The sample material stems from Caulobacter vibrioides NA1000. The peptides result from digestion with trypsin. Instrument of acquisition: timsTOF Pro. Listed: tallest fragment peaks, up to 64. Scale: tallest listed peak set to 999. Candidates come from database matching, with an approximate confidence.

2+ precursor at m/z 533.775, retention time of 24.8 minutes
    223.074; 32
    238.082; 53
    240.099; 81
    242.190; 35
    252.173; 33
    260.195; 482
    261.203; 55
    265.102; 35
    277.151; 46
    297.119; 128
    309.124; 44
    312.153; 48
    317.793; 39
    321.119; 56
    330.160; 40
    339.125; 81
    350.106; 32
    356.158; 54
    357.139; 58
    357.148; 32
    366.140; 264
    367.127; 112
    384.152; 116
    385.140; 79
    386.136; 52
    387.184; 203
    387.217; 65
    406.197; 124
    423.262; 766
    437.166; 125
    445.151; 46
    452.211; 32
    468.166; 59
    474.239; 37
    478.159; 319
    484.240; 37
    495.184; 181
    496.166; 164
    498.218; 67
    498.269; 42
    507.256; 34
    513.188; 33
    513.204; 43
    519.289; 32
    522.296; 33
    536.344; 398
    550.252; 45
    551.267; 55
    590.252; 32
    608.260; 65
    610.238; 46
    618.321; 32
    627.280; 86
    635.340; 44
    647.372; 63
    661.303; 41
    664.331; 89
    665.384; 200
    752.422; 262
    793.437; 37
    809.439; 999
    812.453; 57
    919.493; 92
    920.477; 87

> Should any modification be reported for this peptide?
None.

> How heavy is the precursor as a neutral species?
1065.535 Da = 2 × (m/z − 1.00728).

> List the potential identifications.
EQGSEIYLK 0.99

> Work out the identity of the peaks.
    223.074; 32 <n/a>
    238.082; 53 <n/a>
    240.099; 81 <b2-H2O>
    242.190; 35 <n/a>
    252.173; 33 <n/a>
    260.195; 482 <y2>
    261.203; 55 <n/a>
    265.102; 35 <n/a>
    277.151; 46 <n/a>
    297.119; 128 <b3-H2O>
    309.124; 44 <n/a>
    312.153; 48 <n/a>
    317.793; 39 <n/a>
    321.119; 56 <n/a>
    330.160; 40 <n/a>
    339.125; 81 <n/a>
    350.106; 32 <n/a>
    356.158; 54 <n/a>
    357.139; 58 <n/a>
    357.148; 32 <n/a>
    366.140; 264 <n/a>
    367.127; 112 <n/a>
    384.152; 116 <b4-H2O>
    385.140; 79 <b4-NH3>
    386.136; 52 <n/a>
    387.184; 203 <internal-GSEI>
    387.217; 65 <n/a>
    406.197; 124 <internal-EIY>
    423.262; 766 <y3>
    437.166; 125 <n/a>
    445.151; 46 <n/a>
    452.211; 32 <n/a>
    468.166; 59 <n/a>
    474.239; 37 <n/a>
    478.159; 319 <n/a>
    484.240; 37 <n/a>
    495.184; 181 <n/a>
    496.166; 164 <n/a>
    498.218; 67 <n/a>
    498.269; 42 <n/a>
    507.256; 34 <n/a>
    513.188; 33 <b5-H2O>
    513.204; 43 <n/a>
    519.289; 32 <n/a>
    522.296; 33 <n/a>
    536.344; 398 <y4>
    550.252; 45 <n/a>
    551.267; 55 <n/a>
    590.252; 32 <n/a>
    608.260; 65 <n/a>
    610.238; 46 <n/a>
    618.321; 32 <n/a>
    627.280; 86 <n/a>
    635.340; 44 <n/a>
    647.372; 63 <y5-H2O>
    661.303; 41 <n/a>
    664.331; 89 <n/a>
    665.384; 200 <y5>
    752.422; 262 <y6>
    793.437; 37 <n/a>
    809.439; 999 <y7>
    812.453; 57 <n/a>
    919.493; 92 <y8-H2O>
    920.477; 87 <y8-NH3>

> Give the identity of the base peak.
The ion y7 gives the peak at m/z 809.439; it corresponds to the last 7 residues (GSEIYLK), charge 1+.

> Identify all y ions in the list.
y2, y3, y4, y5, y6 and y7.

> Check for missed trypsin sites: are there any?
It has none.